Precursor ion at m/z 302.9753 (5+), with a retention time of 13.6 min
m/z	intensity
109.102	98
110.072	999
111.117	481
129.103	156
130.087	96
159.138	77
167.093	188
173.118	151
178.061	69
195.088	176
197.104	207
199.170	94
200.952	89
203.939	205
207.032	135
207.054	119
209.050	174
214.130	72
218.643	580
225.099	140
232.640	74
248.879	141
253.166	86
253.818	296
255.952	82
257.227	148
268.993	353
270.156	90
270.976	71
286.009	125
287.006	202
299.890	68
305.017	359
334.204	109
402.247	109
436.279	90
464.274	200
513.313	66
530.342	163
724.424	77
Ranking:
  LRGHVSHGHGRIGK	0.90
Chemical formula: C64H107N27O16
Monoisotopic mass: 1509.8389 Da
Matched intensity: 29%
Bonds covered: 4 of 13
Protein's organism: Homo sapiens
Measured neutral mass: 1509.840 Da
Order taken from the database: L1-H4, V5-H7, G10-K14
Marked peaks: 110.072 [H immonium]; 129.103 [y1-H2O]; 130.087 [y1-NH3]; 232.640 [b4(2+)]; 253.166 [b2-NH3]; 334.204 [y6(2+)]; 436.279 [a4]; 464.274 [b4]; 513.313 [y5-NH3]; 530.342 [y5]; 724.424 [y7]

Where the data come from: Organism of origin: Homo sapiens. Ni-NTA purification of 6His-SUMO2(T90K) conjugates from HEK293 cell lysates, Lys-C (optionally Glu-C) digestion, anti-diGly-lysine peptide immunoprecipitation, LC-MS/MS on Q Exactive. The sample: material: cells; method: Q Exactive LC-MS/MS. Method used for fragmentation: HCD.